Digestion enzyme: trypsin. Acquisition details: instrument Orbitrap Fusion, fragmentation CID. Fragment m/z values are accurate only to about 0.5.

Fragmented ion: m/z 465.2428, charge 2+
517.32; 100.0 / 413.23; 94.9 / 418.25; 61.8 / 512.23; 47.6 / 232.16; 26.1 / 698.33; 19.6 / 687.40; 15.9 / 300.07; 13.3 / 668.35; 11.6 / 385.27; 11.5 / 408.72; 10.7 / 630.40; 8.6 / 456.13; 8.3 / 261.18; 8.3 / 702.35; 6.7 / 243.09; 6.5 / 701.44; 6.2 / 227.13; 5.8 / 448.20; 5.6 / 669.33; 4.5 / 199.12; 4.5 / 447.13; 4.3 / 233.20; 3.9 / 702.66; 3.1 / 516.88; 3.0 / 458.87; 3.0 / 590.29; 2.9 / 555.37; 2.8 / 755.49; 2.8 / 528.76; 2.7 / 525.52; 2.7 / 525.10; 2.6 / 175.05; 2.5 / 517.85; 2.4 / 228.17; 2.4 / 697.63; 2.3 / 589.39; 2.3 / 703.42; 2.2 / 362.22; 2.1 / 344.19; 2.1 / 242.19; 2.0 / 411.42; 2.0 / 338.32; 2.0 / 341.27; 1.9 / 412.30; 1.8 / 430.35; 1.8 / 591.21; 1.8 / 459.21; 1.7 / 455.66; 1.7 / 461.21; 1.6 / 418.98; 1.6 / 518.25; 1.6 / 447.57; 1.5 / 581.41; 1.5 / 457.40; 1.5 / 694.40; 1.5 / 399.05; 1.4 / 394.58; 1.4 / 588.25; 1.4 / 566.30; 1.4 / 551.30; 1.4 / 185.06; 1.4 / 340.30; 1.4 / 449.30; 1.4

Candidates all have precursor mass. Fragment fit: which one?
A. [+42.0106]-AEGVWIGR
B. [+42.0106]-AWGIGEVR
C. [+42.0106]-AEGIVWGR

C ([+42.0106]-AEGIVWGR).

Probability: 0.99
Fragment annotation: {"175.05": "y1", "232.16": "y2", "418.25": "y3", "517.32": "y4", "630.40": "y5", "687.40": "y6", "344.19": "y6^2+", "408.72": "y7^2+", "243.09": "b2", "300.07": "b3", "413.23": "b4", "512.23": "b5", "698.33": "b6", "755.49": "b7", "385.27": "a4", "456.13": "prec-H2O^2+"}